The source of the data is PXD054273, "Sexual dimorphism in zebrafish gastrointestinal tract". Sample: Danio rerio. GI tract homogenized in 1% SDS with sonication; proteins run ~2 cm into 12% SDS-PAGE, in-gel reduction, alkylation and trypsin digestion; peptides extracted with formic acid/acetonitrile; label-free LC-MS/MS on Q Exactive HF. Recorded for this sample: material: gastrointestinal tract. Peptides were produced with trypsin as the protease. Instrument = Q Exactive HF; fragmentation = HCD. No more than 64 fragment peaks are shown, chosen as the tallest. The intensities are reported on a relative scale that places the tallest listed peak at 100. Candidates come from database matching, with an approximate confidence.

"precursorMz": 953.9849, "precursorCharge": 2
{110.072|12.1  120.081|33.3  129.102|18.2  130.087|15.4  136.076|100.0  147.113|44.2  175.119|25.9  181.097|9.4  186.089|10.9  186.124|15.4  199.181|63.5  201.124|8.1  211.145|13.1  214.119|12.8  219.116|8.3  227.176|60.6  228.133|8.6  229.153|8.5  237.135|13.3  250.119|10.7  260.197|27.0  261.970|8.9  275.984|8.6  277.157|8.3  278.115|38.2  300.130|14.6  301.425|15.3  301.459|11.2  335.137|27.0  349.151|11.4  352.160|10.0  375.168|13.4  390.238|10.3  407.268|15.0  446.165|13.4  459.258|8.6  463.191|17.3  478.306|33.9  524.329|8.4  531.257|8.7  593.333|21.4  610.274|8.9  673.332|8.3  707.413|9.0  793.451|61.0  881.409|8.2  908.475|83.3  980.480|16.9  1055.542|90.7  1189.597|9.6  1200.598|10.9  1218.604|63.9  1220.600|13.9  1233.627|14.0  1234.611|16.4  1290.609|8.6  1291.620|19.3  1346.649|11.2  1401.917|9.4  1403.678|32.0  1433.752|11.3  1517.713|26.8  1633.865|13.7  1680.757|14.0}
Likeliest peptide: LLYNGQYFN[+0.9840]SIDAFIK - confident, 99%
Modifications: deamidation on N9
Elemental formula: C91H131N19O26
Mass error: +2.1 ppm
Cleavages seen: 13 of 15
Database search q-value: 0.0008
Protein: Amine oxidase (aoc2, A0A8M1N4I9)
Residues: 254-269
Taxon: Danio rerio
Neutral mass: 1905.955 Da
Residues whose order the peaks leave open: S10-I11
Peak labels:
{110.072|12.1(unknown)  120.081|33.3(Imm-F)  129.102|18.2(y1-H2O)  130.087|15.4(y1-NH3)  136.076|100.0(Imm-Y)  147.113|44.2(y1)  175.119|25.9(unknown)  181.097|9.4(unknown)  186.089|10.9(internal GQ)  186.124|15.4(unknown)  199.181|63.5(a2)  201.124|8.1(internal SI)  211.145|13.1(unknown)  214.119|12.8(unknown)  219.116|8.3(unknown)  227.176|60.6(b2)  228.133|8.6(unknown)  229.153|8.5(unknown)  237.135|13.3(unknown)  250.119|10.7(internal YN-CO)  260.197|27.0(y2)  261.970|8.9(unknown)  275.984|8.6(unknown)  277.157|8.3(internal LY)  278.115|38.2(internal YN)  300.130|14.6(internal NGQ)  301.425|15.3(unknown)  301.459|11.2(unknown)  335.137|27.0(internal YNG)  349.151|11.4(internal GQY)  352.160|10.0(unknown)  375.168|13.4(unknown)  390.238|10.3(b3)  407.268|15.0(y3)  446.165|13.4(unknown)  459.258|8.6(unknown)  463.191|17.3(internal YNGQ)  478.306|33.9(y4)  524.329|8.4(unknown)  531.257|8.7(unknown)  593.333|21.4(y5)  610.274|8.9(unknown)  673.332|8.3(unknown)  707.413|9.0(unknown)  793.451|61.0(y7)  881.409|8.2(unknown)  908.475|83.3(y8)  980.480|16.9(unknown)  1055.542|90.7(y9)  1189.597|9.6(unknown)  1200.598|10.9(y10-H2O)  1218.604|63.9(y10)  1220.600|13.9(unknown)  1233.627|14.0(unknown)  1234.611|16.4(unknown)  1290.609|8.6(unknown)  1291.620|19.3(unknown)  1346.649|11.2(y11)  1401.917|9.4(unknown)  1403.678|32.0(y12)  1433.752|11.3(unknown)  1517.713|26.8(y13)  1633.865|13.7(unknown)  1680.757|14.0(unknown)}